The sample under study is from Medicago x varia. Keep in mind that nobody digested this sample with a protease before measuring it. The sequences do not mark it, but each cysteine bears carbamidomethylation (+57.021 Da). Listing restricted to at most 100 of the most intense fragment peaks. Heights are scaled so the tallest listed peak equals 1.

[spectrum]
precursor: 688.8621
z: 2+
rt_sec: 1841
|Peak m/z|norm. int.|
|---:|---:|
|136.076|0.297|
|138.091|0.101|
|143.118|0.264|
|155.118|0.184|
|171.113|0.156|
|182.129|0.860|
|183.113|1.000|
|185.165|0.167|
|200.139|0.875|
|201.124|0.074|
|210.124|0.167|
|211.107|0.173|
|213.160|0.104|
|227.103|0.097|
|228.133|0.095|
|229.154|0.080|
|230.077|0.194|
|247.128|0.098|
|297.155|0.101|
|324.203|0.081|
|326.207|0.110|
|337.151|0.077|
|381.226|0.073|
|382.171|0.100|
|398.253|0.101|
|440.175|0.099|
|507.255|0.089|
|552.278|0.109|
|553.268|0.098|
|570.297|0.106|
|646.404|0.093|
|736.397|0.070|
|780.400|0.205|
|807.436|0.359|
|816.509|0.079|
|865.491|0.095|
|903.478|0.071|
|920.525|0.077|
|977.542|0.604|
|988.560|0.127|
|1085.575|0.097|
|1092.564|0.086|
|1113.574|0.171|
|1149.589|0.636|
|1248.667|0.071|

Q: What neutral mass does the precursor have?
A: 1375.710 Da = 2 × (m/z − 1.00728).

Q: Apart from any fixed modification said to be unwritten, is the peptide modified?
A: Negative.

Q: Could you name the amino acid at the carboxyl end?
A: The residue is aspartate (D).

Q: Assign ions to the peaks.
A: 136.076 = imm. Y, 143.118 = int. GI-CO, 171.113 = int. GI, 200.139 = a2, 210.124 = b2-H2O, 211.107 = b2-NH3, 228.133 = b2, 230.077 = int. GDG, 247.128 = y2, 382.171 = b4-H2O, 398.253 = int. GIAR, 440.175 = b5-NH3, 552.278 = b6-H2O, 553.268 = b6-NH3, 570.297 = b6, 736.397 = y6, 780.400 = b8-NH3, 807.436 = y7, 903.478 = y8-NH3, 920.525 = y8, 977.542 = y9, 1092.564 = y10, 1113.574 = b11-NH3, 1149.589 = y11, 1248.667 = y12

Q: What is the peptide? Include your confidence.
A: QVGDGIARIYGLD
Probability: 99%